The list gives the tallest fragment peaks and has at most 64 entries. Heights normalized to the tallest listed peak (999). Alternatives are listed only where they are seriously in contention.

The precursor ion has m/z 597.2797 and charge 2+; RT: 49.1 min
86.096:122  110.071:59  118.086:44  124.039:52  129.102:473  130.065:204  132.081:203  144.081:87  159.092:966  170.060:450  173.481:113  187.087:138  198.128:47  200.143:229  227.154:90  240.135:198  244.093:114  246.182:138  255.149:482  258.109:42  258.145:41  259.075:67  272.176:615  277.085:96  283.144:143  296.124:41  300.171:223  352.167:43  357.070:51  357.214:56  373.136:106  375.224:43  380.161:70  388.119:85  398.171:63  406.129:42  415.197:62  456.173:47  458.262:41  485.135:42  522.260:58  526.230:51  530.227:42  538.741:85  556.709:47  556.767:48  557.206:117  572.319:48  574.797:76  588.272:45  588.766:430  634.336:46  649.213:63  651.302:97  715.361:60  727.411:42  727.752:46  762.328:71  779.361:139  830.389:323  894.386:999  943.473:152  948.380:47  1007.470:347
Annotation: 118.086 is y1, 246.182 is y2, 375.224 is y3, 522.260 is y4, 651.302 is y5, 779.361 is y6, 894.386 is y7, 1007.470 is y8, 300.171 is b2, 415.197 is b3, 948.380 is b7, 538.741 is b8++, 357.214 is y3-H2O, 458.262 is y4-CH4SO, 715.361 is y6-CH4SO, 762.328 is y6-NH3, 830.389 is y7-CH4SO, 943.473 is y8-CH4SO, 526.230 is b4-NH3, 530.227 is b8-NH3++, 272.176 is a2, 588.272 is prec-H2O++, 588.766 is prec-NH3++, 240.135 is internal EK-H2O, 244.093 is internal DQ, 258.109 is internal QE, 258.145 is internal EK, 259.075 is internal EM(ox)-H2O, 277.085 is internal EM(ox), 373.136 is internal DQE, 388.119 is internal EM(ox)E-H2O, 406.129 is internal EM(ox)E, 86.096 is imm(L/I), 159.092 is imm(W)
Sequences that fit:
  WLDQEM(ox)EKV, probability 99%
Elemental formula: C52H80N12O18S
Monoisotopic mass: 1192.5434 Da
Intensity explained: 62%
Cleavages seen: 8 of 8
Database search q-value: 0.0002
Species: Homo sapiens
Observed mass: 1192.545 Da
Residues whose order the peaks leave open: none

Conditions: The sample analysed here came from Homo sapiens. Conditions of this sample: run type: fraction series; strain: SK-N-MC expressing HLA-A*02:01; material: cells; health: Ewing sarcoma; treatment: interferon gamma; dose: 100 IU/mL; time: 24 h; extract: HLA class I peptides (bb7.2 immunoprecipitation); fraction: 1. The peptides were analyzed without enzymatic digestion. Precursors were fragmented using HCD; instrument: Orbitrap Fusion.